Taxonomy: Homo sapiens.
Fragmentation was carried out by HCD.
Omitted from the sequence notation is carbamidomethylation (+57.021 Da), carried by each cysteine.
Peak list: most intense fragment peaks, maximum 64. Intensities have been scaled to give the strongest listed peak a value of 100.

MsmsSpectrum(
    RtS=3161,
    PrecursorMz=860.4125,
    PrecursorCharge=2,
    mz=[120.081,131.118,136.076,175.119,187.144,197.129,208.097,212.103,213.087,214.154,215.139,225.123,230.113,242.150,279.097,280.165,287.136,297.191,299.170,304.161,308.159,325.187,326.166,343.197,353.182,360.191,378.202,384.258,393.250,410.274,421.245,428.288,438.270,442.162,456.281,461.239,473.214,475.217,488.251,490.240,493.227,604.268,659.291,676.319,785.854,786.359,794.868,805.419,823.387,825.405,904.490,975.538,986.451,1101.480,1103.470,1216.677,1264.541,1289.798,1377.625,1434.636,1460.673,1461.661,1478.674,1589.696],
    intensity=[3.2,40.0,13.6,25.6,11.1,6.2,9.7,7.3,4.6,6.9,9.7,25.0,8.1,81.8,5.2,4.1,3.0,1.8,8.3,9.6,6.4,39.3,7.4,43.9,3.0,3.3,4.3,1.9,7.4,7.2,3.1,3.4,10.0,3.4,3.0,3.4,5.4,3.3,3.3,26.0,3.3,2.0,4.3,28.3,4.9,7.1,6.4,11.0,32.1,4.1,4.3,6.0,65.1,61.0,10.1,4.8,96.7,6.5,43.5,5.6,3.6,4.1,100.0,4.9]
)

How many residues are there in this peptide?
Residues: 12.

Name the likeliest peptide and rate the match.
LQTLYDYFWWER
Conf.: confident

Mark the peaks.
ion	m/z
y1	175.119
y2	304.161
y3	490.240
y4	676.319
y5	823.387
y6	986.451
y7	1101.480
y8	1264.541
y9	1377.625
y10	1478.674
b2	242.150
b3	343.197
b4	456.281
y2-NH3	287.136
y3-NH3	473.214
y4-NH3	659.291
y10-H2O	1460.673
y11-NH3	1589.696
y11-H2O 2+	794.868
b2-NH3	225.123
b3-H2O	325.187
b4-H2O	438.270
a2	214.154
a4	428.288
int(TL-CO)	187.144
int(TL-H2O)	197.129
int(QT-H2O)	212.103
int(TL)	215.139
int(QT)	230.113
int(YD)	279.097
int(TLY-H2O)	360.191
int(TLY)	378.202
int(YDY)	442.162
int(TLYD)	493.227
immonium F	120.081
immonium Y	136.076

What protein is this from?
Ceramide synthase 2 (CERS2, Q96G23), residues 2 to 13.

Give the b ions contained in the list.
b2, b3 and b4.

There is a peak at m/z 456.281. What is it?
It is b4 at m/z 456.281: the first 4 residues (LQTL), charge 1+.

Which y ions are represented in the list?
y1, y2, y3, y4, y5, y6, y7, y8, y9 and y10.